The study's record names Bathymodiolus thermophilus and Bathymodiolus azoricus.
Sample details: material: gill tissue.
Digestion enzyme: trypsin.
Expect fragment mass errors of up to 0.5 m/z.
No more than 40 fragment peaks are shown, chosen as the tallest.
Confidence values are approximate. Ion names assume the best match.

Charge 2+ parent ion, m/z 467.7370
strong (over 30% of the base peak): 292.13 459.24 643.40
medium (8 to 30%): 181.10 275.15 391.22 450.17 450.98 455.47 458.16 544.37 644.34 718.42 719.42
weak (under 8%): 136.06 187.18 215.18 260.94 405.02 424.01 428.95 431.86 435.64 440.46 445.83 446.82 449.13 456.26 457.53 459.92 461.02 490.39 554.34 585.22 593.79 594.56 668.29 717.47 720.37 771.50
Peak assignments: {"544.37": "y_4", "643.40": "y_5", "292.13": "b_2", "391.22": "b_3", "554.34": "b_4", "717.47": "b_5", "275.15": "b_2-NH3", "644.34": "y_5 M+1"}
Assignment: YQVYYAK, 99%
Modified residues: none | Monoisotopic mass: 933.4596 Da | Intensity explained: 43% | Bond coverage: 4 of 6 | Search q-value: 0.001 | Order not shown by the fragments: Y1-Q2, A6-K7